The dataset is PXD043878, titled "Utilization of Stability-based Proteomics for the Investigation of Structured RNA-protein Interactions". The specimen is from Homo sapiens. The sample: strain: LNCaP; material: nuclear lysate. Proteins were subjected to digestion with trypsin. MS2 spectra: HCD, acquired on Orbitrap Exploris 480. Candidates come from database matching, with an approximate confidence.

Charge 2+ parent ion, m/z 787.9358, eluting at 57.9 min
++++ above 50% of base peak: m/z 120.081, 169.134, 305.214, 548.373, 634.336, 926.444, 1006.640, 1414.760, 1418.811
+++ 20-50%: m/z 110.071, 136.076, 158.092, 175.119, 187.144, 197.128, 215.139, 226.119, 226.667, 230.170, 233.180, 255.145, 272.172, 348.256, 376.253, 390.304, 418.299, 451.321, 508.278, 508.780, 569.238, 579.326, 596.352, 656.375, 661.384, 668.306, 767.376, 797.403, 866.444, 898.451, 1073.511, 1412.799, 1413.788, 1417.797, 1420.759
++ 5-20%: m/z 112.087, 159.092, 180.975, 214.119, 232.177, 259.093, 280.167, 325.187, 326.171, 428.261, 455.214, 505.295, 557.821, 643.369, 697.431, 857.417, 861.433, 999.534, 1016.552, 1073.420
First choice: (tmtpro)-C(mmts)DVVVIPAGVPR (0.99)
Formula: C63[13C]7H120N16[15N]2O18S2 | Explained intensity: 23% | Bond coverage: 8 of 11 | Protein: Malate dehydrogenase, mitochondrial (MDH2, P40926) | Taxon: Homo sapiens | Precursor neutral mass: 1573.857 Da | Peptide ends: one end was not made by the enzyme | Residues whose order the peaks leave open: C1-D2, P7-A8, G9-V10
Interpreted peaks:
175.119  y(1)
272.172  y(2)
428.261  y(4)
596.352  y(6)
1006.640  y(10)
569.238  b(2)
668.306  b(3)
767.376  b(4)
866.444  b(5)
158.092  y(1)-NH3
255.145  y(2)-NH3
579.326  y(6)-NH3
112.087  immonium R-NH3
305.214  tag ion